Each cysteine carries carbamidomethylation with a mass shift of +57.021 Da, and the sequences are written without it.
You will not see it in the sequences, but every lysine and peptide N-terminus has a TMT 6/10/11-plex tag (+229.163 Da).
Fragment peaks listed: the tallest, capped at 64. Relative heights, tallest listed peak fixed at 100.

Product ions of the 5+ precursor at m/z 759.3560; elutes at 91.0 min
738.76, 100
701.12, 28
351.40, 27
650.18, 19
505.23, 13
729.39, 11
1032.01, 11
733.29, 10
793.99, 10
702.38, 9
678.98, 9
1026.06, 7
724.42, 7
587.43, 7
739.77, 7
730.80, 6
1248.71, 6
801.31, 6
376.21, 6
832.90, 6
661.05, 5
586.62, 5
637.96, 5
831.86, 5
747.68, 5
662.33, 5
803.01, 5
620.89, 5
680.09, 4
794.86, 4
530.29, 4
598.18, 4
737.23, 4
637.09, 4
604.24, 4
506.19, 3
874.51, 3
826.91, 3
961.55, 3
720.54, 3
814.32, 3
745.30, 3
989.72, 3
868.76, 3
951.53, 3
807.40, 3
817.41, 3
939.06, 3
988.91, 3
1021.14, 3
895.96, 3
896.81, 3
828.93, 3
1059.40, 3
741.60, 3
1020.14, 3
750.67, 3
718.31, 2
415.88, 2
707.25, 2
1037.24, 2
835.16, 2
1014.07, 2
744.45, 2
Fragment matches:
376.21: y1
505.23: y2
604.24: y3
701.12: y4
351.40: y4++
650.18: y9++
661.05: b5
1059.40: b9
738.76: b13++
506.19: y2 13C
Best candidate: GSAESPDEGITTTEGEGECEQTPEELEPVEK - 0.90
Mods: only the fixed ones
Chemical formula: C151[13C]8H252N36[15N]2O66S
Calculated mass: 3791.7461 Da
Mass error: -0.6 ppm
Share of listed intensity explained: 46%
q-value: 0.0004
Protein: Microtubule-associated protein 1B (Map1b, P14873)
Organism: Mus musculus
Residues the ladder does not order: G1-S5, P6-G9, I10-T13, E14-T22, P23-E27

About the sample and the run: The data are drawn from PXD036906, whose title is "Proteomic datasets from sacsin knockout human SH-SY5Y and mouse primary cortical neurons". Material from Mus musculus was analysed. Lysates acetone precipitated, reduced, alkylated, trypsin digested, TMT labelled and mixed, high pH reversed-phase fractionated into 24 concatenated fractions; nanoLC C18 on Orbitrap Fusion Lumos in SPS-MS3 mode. The enzyme used for digestion was trypsin. Method used for fragmentation: CID. The fragment scans are low resolution (about ±0.5 m/z).